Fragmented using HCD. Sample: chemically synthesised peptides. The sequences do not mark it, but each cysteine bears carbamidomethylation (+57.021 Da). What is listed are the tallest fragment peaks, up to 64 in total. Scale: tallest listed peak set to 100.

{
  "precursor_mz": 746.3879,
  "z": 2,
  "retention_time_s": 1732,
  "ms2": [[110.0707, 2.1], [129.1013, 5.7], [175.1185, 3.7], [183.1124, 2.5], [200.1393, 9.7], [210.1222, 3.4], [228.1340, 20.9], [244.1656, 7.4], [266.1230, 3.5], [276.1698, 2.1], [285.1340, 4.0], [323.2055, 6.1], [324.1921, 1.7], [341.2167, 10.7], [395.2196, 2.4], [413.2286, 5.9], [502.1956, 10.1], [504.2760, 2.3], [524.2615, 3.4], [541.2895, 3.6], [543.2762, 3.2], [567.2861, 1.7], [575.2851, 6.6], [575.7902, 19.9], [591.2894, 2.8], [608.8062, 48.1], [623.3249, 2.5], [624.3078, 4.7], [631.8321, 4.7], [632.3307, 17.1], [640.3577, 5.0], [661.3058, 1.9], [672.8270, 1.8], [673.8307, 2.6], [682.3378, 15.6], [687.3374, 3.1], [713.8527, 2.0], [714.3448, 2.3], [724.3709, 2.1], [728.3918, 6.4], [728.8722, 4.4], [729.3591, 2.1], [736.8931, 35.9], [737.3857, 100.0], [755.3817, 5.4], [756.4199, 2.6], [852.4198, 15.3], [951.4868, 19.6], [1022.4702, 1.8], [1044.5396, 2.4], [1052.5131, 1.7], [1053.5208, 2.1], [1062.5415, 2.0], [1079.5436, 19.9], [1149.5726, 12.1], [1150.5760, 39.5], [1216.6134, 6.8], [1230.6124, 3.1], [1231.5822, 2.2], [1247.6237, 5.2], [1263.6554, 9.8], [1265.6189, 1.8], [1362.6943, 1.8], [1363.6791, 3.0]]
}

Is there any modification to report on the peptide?
Nope.

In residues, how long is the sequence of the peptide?
It contains 12 residues.

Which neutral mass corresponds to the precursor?
Mass (neutral) 1490.761 Da, computed as (m/z − 1.00728) × 2.

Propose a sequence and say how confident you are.
KFHQVDINSFTR
Estimated probability: 0.99

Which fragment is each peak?
imm. H 110.0707
y1 175.1185
internal QV-CO 200.1393
internal QV 228.1340
internal HQ 266.1230
b2 276.1698
internal FH 285.1340
b3-H2O 395.2196
b3 413.2286
b4-NH3 524.2615
b4 541.2895
b10²⁺ 608.8062
b5-NH3 623.3249
y5 624.3078
b5 640.3577
y11-NH3²⁺ 673.8307
y11²⁺ 682.3378
y6 737.3857
b6 755.3817
y7 852.4198
y8 951.4868
b9-NH3 1052.5131
b9-NH3 13C 1053.5208
y9 1079.5436
b10 1216.6134
y11 1363.6791

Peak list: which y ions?
y1, y5, y6, y7, y8, y9 and y11.